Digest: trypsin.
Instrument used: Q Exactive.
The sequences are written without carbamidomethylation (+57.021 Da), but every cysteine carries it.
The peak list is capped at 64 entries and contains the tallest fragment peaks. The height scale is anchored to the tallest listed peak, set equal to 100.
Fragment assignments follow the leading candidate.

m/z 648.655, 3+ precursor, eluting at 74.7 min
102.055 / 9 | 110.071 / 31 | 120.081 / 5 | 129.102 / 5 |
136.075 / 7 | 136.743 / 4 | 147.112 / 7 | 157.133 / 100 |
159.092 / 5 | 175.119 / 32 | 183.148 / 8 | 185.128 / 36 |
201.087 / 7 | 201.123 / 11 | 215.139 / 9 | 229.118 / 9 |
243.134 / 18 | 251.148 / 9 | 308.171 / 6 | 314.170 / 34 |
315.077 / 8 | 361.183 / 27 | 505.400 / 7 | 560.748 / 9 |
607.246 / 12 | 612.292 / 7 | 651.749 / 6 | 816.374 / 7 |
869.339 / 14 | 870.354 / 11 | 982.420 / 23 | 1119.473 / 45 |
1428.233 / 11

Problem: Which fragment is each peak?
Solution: 175.12: y1 +R | 361.18: y3 +AD | 607.25: y5 +MD | 869.34: y7 +FD | 982.42: y8 +L | 1119.47: y9 +H | 185.13: b2 +AL | 314.17: b3 +E | 157.13: a2 | 201.09: internal-EA | 201.12: internal-EV-CO | 215.14: internal-LE-CO | 229.12: internal-EV | 243.13: internal-LE | 251.15: internal-HL | 308.17: internal-AVH | 102.06: immonium E | 110.07: immonium H | 120.08: immonium F

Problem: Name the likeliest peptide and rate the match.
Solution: ALEVIEAVHLFDMDADR
Match confidence: secure
Could also be: nothing close

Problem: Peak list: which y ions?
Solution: y1, y3, y5, y7, y8 and y9.